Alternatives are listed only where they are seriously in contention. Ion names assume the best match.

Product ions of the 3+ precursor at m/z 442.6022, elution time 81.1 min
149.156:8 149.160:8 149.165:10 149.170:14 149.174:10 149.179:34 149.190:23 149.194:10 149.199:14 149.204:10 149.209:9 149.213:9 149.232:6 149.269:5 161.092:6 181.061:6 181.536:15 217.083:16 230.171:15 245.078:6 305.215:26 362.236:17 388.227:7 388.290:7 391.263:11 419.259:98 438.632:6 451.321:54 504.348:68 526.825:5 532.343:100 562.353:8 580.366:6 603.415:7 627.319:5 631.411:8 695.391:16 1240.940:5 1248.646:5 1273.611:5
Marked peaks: 217.083 [int DE-CO] | 245.078 [int DE] | 305.215 [tag ion] | 362.236 [b(1)] | 391.263 [a(2)] | 419.259 [b(2)] | 451.321 [y(1)] | 504.348 [a(3)] | 532.343 [b(3)] | 562.353 [y(2)-H2O] | 580.366 [y(2)] | 603.415 [a(4)] | 631.411 [b(4)] | 695.391 [y(3)]
Interpretation: (tmtpro)-GGLVDEK(tmtpro), probability 99%
Modifications: a TMTpro tag on the N-terminus and a TMTpro tag on K7 | Monoisotopic mass: 1324.7848 Da | Mass error: +0.0 ppm | Bonds covered: 6 of 6 | Residues the ladder does not order: none

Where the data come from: Sample source (organism): Mus musculus. Cleavage enzyme: trypsin. Spectrometer: Orbitrap Fusion.